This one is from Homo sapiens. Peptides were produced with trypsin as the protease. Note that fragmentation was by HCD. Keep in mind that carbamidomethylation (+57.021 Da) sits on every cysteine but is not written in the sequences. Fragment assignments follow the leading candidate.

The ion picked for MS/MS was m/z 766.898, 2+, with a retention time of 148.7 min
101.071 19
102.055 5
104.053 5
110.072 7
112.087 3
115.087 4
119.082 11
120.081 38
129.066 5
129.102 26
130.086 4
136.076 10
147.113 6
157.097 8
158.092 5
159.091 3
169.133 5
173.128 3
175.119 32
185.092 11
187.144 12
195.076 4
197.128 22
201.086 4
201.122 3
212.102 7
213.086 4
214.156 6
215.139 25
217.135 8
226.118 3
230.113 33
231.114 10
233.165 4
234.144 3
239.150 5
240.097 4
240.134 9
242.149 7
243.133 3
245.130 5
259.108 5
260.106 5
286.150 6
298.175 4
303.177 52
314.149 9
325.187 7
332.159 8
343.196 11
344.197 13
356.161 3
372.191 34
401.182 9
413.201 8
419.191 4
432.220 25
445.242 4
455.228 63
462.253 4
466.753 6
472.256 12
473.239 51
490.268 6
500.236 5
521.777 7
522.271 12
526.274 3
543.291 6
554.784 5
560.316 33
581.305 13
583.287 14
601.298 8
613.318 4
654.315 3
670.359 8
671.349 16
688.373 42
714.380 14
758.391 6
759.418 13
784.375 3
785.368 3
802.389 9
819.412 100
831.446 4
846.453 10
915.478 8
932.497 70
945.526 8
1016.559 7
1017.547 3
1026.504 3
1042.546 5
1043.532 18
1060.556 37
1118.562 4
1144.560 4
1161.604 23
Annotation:
175.12	y1
303.18	y2
432.22	y3
560.32	y4
688.37	y5
819.41	y6
932.50	y7
466.75	y7²⁺
1060.56	y8
1161.60	y9
581.31	y9²⁺
259.11	b2
372.19	b3
473.24	b4
601.30	b5
714.38	b6
158.09	y1-NH3
286.15	y2-NH3
543.29	y4-NH3
670.36	y5-H2O
671.35	y5-NH3
802.39	y6-NH3
915.48	y7-NH3
1042.55	y8-H2O
1043.53	y8-NH3
521.78	y8-H2O²⁺
522.27	y8-NH3²⁺
455.23	b4-H2O
583.29	b5-H2O
231.11	a2
344.20	a3
445.24	a4
758.39	precursor-NH3²⁺
187.14	internal LT-CO
197.13	internal LT-H2O
212.10	internal TQ-H2O
214.16	internal QL-CO
215.14	internal LT
217.14	internal LM-CO
230.11	internal TQ
242.15	internal QL
245.13	internal LM
260.11	internal MQ
325.19	internal LTQ-H2O
343.20	internal LTQ
490.27	internal FLTQ
101.07	imm. Q
102.06	imm. E
104.05	imm. M
112.09	imm. R-NH3
120.08	imm. F
Sequence: [-17.0265]-QFLTQLMQKEQR
P(correct): 0.99
Mods: cyclisation to pyroglutamate on the N-terminus
Formula: C67H109N19O20S
Calculated monoisotopic mass: 1531.7817 Da
Matched intensity: 77%
Species: Homo sapiens
Neutral mass: 1531.781 Da
Residues the ladder does not order: Q1-F2